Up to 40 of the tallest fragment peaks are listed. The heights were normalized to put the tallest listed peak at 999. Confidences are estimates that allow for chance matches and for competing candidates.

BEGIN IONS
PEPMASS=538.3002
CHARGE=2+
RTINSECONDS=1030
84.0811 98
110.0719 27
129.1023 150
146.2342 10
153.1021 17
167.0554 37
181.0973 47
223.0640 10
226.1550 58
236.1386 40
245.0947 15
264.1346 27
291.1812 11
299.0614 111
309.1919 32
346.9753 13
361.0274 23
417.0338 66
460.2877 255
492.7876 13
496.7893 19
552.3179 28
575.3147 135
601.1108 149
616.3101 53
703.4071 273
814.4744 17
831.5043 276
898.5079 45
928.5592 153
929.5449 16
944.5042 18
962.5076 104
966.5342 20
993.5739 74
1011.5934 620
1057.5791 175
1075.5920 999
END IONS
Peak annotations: y4 460.2877, y5 +D 575.3147, y6 +K 703.4071, y7 +K 831.5043, y8 +P 928.5592, b2 +M[+15.9949]P 245.0947, b5 +KKD 616.3101, b8 +ART 944.5042, y7-17 814.4744, b2-64 181.0973, b3-64 309.1919, b5-64 552.3179, precursor 1075.5920, immonium K-17 84.0811
Possible identities:
#1 M[+15.9949]PKKDARTL	99%
Elemental formula: C45H82N14O14S | Precursor error: +0.3 ppm | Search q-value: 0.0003 | Source protein: General transcription factor IIE subunit 1 (GTF2E1, P29083) | Protein's organism: Homo sapiens

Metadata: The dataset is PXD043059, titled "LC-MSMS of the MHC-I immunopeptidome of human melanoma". organism=Homo sapiens. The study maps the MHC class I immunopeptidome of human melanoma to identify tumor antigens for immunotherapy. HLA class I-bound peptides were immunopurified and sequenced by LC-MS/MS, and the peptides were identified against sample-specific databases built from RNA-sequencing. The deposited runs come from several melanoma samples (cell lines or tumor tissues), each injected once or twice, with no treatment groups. Experimental condition: extract: MHC class I immunoprecipitated peptides. No protease step here; the peptides were measured undigested. Run on orbitrap.